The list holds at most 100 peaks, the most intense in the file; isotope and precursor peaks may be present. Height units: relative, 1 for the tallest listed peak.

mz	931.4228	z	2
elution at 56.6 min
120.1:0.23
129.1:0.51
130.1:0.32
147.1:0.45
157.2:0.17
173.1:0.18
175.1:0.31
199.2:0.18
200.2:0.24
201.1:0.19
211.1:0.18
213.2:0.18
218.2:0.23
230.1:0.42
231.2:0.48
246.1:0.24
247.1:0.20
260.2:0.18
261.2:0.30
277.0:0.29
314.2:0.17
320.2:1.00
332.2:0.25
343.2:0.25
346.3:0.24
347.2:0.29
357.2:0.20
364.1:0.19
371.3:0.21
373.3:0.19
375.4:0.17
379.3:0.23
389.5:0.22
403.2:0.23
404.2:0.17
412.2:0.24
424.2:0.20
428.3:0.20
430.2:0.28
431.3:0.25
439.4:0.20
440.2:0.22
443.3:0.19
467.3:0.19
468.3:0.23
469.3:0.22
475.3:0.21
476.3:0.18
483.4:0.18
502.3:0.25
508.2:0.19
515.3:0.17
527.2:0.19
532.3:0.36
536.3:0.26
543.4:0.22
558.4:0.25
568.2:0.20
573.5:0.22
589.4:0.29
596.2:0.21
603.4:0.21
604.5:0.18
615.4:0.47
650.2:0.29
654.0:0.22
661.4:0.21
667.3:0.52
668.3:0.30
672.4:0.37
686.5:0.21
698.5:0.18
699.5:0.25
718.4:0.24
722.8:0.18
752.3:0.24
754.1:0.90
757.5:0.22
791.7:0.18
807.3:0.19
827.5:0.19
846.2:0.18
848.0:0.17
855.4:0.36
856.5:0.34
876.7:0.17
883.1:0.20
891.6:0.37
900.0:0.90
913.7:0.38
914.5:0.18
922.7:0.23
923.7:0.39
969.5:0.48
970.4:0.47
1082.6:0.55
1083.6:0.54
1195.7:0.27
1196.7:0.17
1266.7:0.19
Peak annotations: y1 = 147.1 | y2 = 218.2 | y3 = 346.3 | y4 = 475.3 | y5 = 589.4 | y6 = 718.4 | y7 = 855.4 | y8 = 969.5 | y9 = 1082.6 | y10 = 1195.7 | y11 = 1266.7 | y12(2+) = 698.5 | b2 = 173.1 | b3 = 320.2 | b4 = 467.3 | b5 = 596.2 | b6 = 667.3 | y1-18 = 129.1 | y2-18 = 200.2 | b6-17 = 650.2 | a5 = 568.2 | a7 = 752.3 | parent-18(2+) = 922.7 | immonium F = 120.1 | y10 iso1 = 1196.7
Putative peptide: N[Deamidated]GM[Oxidation]FEAIINHENEQAK
ID confidence: 90%
Elemental formula: C78H120N22O29S; Theoretical neutral mass: 1860.8312 Da; Mass error: -0.1 ppm; Matched intensity: 29%; Order not fixed by the main ion series: N1-G2

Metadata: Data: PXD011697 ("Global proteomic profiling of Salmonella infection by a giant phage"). Experimental condition: organism: Salmonella enterica serovar Typhimurium; material: cells; medium: M9CA medium with glucose. Cleaved with trypsin. Acquisition was done on Orbitrap Fusion Lumos. Fragment tolerance: 0.5 m/z.